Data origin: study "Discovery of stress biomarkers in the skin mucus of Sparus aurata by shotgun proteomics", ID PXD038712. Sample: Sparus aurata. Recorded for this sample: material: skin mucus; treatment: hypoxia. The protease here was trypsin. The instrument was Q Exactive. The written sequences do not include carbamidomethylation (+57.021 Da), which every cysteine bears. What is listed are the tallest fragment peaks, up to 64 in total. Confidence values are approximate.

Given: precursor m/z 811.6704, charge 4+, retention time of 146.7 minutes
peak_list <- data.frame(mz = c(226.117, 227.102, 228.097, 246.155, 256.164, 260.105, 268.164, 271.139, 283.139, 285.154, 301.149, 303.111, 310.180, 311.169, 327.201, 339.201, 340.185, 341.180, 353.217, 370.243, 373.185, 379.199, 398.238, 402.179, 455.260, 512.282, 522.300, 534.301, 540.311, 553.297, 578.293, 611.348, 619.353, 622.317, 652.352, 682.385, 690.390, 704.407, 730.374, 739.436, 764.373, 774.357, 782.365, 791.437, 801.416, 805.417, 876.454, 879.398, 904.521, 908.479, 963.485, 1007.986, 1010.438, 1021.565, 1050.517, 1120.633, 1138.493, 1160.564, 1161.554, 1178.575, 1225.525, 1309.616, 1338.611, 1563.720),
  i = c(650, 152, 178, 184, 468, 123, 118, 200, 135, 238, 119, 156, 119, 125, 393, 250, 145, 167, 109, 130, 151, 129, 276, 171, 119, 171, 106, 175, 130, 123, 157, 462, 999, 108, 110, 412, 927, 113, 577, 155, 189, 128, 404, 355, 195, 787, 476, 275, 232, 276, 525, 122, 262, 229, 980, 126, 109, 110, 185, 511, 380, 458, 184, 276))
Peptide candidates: {"AALAAGGVAPELVNSVIMGNVMQSSADAPYIAR": "99%"}
Elemental formula: C140H231N39O45S2
Theoretical neutral mass: 3242.6428 Da
Precursor error: +3.0 ppm
Explained intensity: 63%
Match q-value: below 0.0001
Species: Sparus aurata
Measured neutral mass: 3242.652 Da
Order taken from the database: A1-L3, P10-E11, N14-V21, Y30-I31, A32-R33
Annotated peaks:
y2	246.155
y4	522.300
y5	619.353
y5++	310.180
y6	690.390
y7	805.417
y8	876.454
y9	963.485
y10	1050.517
y11	1178.575
y12	1309.616
b3	256.164
b4	327.201
b5	398.238
b6	455.260
b7	512.282
b8	611.348
b9	682.385
b11	908.479
b12	1021.565
b13	1120.633
y11-H2O	1160.564
y11-NH3	1161.554
a5	370.243
internal PE	227.102
internal MQ	260.105
internal VAP	268.164
internal GNV	271.139
internal VNS-H2O	283.139
internal AGGV	285.154
internal VNS	301.149
internal MGN	303.111
internal PEL	340.185
internal MGNV	402.179
internal PELVN	553.297